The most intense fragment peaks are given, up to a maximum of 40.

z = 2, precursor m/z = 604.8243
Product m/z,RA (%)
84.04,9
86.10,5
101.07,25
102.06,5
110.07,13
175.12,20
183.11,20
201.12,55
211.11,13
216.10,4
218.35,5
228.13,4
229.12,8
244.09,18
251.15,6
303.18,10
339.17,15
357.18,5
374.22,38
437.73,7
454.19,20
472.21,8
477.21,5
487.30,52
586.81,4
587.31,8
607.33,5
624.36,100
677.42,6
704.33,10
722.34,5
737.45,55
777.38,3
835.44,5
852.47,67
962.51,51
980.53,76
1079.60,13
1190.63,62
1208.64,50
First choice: EVQDLHLAQR
Confidence in the match: secure, 99%
Other contenders: none
Modifications: none | Formula: C51H85N17O17 | Theoretical neutral mass: 1207.6309 Da | Precursor mass error: +2.6 ppm | Explained intensity: 80% | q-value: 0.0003 | Taxon: Homo sapiens | Neutral mass: 1207.634 Da | Order taken from the database: none
What each peak is: 84.04: imm(E-H2O) | 86.10: imm(L/I) | 101.07: imm(Q) | 102.06: a1+ | 110.07: imm(H) | 175.12: y1+ | 201.12: a2+ | 211.11: b2-H2O+ | 216.10: internal QD-CO | 228.13: internal VQ | 229.12: b2+ | 244.09: internal QD | 251.15: internal LH | 303.18: y2+ | 339.17: b3-H2O+ | 357.18: b3+ | 374.22: y3+ | 454.19: b4-H2O+ | 472.21: b4+ | 487.30: y4+ | 607.33: y5-NH3+ | 624.36: y5+ | 704.33: b6-H2O+ | 737.45: y6+ | 835.44: b7+ | 852.47: y7+ | 980.53: y8+ | 1079.60: y9+ | 1208.64: precursor+

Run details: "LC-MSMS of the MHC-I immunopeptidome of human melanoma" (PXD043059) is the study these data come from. The sample comes from Homo sapiens. Which protease was used? None; the peptides were measured undigested. Recorded on orbitrap.